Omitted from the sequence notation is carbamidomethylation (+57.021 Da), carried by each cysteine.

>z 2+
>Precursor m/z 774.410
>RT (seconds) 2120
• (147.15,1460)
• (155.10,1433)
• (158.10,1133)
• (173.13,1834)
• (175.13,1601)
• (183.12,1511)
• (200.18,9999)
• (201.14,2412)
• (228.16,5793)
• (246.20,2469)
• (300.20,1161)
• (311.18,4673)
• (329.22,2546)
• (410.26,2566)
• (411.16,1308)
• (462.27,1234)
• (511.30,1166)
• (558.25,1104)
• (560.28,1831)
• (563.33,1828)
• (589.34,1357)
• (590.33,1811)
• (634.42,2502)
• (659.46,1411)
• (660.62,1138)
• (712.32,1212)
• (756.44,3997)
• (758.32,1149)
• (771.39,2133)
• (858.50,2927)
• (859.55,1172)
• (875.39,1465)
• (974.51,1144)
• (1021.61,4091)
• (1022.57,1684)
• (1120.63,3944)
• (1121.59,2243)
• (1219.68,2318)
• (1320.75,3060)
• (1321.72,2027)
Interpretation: NITVVYSHATSEVK - 99%
Monoisotopic mass: 1546.7991 Da; Matched intensity: 67%; Bonds covered: 11 of 13; Source protein: 40S ribosomal protein S27, putative (Tb11.01.1475, Q383V7); Species: Trypanosoma brucei; Precursor neutral mass: 1546.805 Da; Order not shown by the fragments: N1-I2, S11-E12
Ions assigned:
y1: 147.15
y2: 246.20
y4: 462.27
y5: 563.33
y6: 634.42
y7: 771.39
y8: 858.50
y9: 1021.61
y9++: 511.30
y10: 1120.63
y11: 1219.68
y12: 1320.75
b2: 228.16
b3: 329.22
b3-H2O: 311.18
b4-H2O: 410.26
a2: 200.18
y8 isotope: 859.55
y9 isotope: 1022.57
y10 isotope: 1121.59
y12 isotope: 1321.72

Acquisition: Source organism: Trypanosoma brucei. Experimental condition: strain: procyclic form 29-13; material: mitochondrial extract; extract: streptavidin pulldown of biotinylated proteins; genotype: RESC8-TurboID, RESC14 RNAi. The peptides result from digestion with trypsin. Recorded with HCD fragmentation (instrument: Orbitrap Fusion Lumos). Low-resolution MS/MS; allow 0.5 m/z on fragment masses.